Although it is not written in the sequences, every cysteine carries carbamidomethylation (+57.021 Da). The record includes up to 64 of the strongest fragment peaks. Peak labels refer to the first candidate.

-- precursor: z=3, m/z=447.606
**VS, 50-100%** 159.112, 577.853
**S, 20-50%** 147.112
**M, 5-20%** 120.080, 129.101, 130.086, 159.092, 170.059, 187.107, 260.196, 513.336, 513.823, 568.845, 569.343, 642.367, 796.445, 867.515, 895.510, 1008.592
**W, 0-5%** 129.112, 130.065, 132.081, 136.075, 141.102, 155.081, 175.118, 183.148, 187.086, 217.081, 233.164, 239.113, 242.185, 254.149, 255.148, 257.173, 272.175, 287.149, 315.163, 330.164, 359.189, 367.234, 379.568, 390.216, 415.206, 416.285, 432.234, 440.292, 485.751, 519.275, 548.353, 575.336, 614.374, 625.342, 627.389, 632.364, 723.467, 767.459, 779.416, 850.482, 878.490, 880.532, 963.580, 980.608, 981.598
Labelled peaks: 147.112 y1, 260.196 y2, 416.285 y4, 513.336 y5, 257.173 y5 2+, 723.467 y7, 440.292 y8 2+, 513.823 y9 2+, 577.853 y10 2+, 627.389 y11 2+, 187.107 b2, 315.163 b3, 129.101 y1-H2O, 130.086 y1-NH3, 242.185 y2-H2O, 569.343 y10-NH3 2+, 159.112 a2, 155.081 PG internal, 254.149 PGV internal, 367.234 LPGV internal, 432.234 QFR internal, 120.080 immonium F, 129.112 immonium R
Best candidate: SVQFRPLPGVLK - 0.99
Mods: none; Molecular formula: C63H105N17O15; Calculated monoisotopic mass: 1339.7976 Da; Source protein: MAGE domain-containing protein (mage-1, O01549); Location: 54-65; Order not shown by the fragments: P6-L7, G9-V10

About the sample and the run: The biological source of the sample is Caenorhabditis elegans. Sample details: material: embryos; treatment: heat stress (26 °C); extract: GFP-Trap immunoprecipitation. Protease for the digest: trypsin. Instrument and fragmentation method: Orbitrap Exploris 480, HCD.